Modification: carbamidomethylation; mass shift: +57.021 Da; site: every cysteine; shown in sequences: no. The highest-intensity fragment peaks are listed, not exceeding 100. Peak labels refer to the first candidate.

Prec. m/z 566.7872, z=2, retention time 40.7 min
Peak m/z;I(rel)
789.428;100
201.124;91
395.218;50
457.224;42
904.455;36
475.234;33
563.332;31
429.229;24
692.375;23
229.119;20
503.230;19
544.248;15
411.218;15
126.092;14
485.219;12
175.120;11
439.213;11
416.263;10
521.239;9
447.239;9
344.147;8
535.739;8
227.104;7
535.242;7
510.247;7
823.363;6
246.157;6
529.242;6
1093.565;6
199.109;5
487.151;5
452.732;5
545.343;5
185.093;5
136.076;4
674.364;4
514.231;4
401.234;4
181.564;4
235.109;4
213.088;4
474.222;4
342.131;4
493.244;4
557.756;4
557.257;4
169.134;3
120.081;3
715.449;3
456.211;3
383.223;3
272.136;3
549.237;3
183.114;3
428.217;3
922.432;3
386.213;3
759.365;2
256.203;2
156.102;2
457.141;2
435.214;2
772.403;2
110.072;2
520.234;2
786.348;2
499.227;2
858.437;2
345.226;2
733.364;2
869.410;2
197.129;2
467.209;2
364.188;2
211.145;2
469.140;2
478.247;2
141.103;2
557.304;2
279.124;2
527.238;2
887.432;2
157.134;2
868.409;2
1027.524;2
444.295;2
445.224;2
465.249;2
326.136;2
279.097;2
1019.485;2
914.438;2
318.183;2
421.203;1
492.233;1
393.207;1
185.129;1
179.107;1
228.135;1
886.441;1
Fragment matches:
imm(F): 120.081
imm(K(ac)-NH3): 126.092
y1: 175.120
internal DP-CO: 185.093
internal PE-CO: 199.109
a2: 201.124
internal DP: 213.088
internal PE: 227.104
b2: 229.119
y2: 246.157
internal FK[+42.0106]: 318.183
b3-H2O: 326.136
internal DPE: 342.131
b3: 344.147
y6-H2O 2+: 386.213
y6 2+: 395.218
y3: 416.263
y7 2+: 452.732
y4: 563.332
y5-H2O: 674.364
y5: 692.375
y6-NH3: 772.403
y6: 789.428
b7-H2O: 869.410
y7-H2O: 886.441
y7: 904.455
Candidate: DIDPEFK[+42.0106]AR
Conf.: 99%
PTMs: acetylation on K7 | Error: +3.4 ppm | Backbone bonds with an ion: 7 of 8 | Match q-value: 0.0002 | Species: Saccharomyces cerevisiae | Order not fixed by the main ion series: D1-I2

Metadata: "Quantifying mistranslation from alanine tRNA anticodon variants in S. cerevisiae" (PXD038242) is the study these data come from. Species sampled: Saccharomyces cerevisiae. Conditions of this sample: material: cells; medium: medium lacking leucine and uracil. Protease: trypsin. Instrument and fragmentation method: Orbitrap Eclipse, HCD.